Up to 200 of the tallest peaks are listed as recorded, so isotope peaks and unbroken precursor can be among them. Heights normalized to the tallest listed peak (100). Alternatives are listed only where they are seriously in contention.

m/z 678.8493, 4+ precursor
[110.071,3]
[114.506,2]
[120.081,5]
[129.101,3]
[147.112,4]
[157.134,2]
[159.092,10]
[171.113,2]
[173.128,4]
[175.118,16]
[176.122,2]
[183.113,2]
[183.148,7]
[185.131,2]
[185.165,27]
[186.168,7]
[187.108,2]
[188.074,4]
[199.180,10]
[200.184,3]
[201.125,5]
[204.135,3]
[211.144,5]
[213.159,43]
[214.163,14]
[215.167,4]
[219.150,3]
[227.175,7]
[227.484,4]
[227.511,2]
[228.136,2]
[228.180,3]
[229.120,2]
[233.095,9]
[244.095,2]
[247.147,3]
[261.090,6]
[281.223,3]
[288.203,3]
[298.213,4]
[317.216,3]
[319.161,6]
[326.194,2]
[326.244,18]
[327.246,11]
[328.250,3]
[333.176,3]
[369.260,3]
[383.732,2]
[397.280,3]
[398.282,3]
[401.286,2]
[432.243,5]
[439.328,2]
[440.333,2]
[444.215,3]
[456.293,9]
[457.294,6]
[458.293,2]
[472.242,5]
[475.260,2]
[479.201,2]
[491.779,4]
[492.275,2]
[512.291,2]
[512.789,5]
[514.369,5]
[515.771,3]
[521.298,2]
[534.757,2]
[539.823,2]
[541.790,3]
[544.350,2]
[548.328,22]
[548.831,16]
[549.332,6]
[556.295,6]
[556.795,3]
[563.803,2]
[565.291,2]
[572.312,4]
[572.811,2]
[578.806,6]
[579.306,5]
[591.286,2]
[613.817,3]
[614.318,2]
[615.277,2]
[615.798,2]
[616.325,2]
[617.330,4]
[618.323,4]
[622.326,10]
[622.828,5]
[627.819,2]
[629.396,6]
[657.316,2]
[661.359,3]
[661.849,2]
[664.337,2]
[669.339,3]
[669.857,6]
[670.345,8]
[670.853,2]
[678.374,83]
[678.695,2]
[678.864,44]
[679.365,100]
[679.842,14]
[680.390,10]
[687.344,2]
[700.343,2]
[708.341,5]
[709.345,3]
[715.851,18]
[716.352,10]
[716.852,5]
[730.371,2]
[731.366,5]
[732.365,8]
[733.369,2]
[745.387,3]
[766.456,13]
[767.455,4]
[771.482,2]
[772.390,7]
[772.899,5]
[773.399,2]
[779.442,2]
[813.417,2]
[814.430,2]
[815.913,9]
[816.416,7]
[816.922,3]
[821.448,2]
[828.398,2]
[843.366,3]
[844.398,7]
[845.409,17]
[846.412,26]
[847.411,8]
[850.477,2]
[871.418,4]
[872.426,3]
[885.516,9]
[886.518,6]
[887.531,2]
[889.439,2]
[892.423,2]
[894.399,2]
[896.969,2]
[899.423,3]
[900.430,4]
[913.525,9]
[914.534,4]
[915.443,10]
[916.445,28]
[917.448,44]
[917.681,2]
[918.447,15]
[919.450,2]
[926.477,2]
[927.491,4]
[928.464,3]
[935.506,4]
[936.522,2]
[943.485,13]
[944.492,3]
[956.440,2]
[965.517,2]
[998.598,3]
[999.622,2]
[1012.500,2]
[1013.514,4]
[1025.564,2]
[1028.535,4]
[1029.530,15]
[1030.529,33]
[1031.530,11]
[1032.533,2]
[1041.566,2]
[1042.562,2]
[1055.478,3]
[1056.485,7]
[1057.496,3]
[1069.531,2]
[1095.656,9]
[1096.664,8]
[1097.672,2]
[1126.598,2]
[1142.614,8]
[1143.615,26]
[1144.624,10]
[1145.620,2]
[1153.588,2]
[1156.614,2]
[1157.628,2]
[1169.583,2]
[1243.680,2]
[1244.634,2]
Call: VLRPPGGGSNFSLGFDEPTEQPVRR (confidence 90%)
Modified residues: none
Calculated mass: 2711.3780 Da
Error: -3.6 ppm
Backbone bonds with an ion: 12 of 24
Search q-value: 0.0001
Protein's organism: Bos taurus
Order not fixed by the main ion series: V1-L2, P4-S9, P18-R24
Fragment matches:
imm. F 120.081
y1 175.118
y1 isotope 176.122
b3++ 185.131
a2 185.165
a2 isotope 186.168
b2 213.159
b2 isotope 214.163
b2 2nd isotope 215.167
b3 369.260
y8++ 491.779
b11++ 541.790
y9++ 556.295
y9++ isotope 556.795
y10++ 613.817
y10++ isotope 614.318
b14-H2O++ 661.359
b14-NH3++ 661.849
y11++ 687.344
y12++ 715.851
y12++ isotope 716.352
y12++ 2nd isotope 716.852
y13++ 772.390
y13++ isotope 772.899
y13++ 2nd isotope 773.399
y14++ 815.913
y14++ isotope 816.416
y14++ 2nd isotope 816.922
b9 821.448
y15++ 889.439
b10 935.506
y8-NH3 965.517
Likely co-fragmented peptide: LVILANNC[Carbamidomethyl]PALR, 2+, precursor 677.39. Ions: y2 288.203, b3 326.244, b4 439.328, y4 456.293, y5 616.325, y8 915.443, y9 1028.535

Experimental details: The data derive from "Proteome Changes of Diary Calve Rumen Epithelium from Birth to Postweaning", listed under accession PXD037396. This sample is of Bos taurus origin. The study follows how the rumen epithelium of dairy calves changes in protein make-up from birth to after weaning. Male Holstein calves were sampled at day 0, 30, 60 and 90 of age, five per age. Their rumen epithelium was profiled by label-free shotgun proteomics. Sample conditions: strain: Holstein; material: rumen epithelium. The protease used was trypsin. Setup: Q Exactive HF, HCD.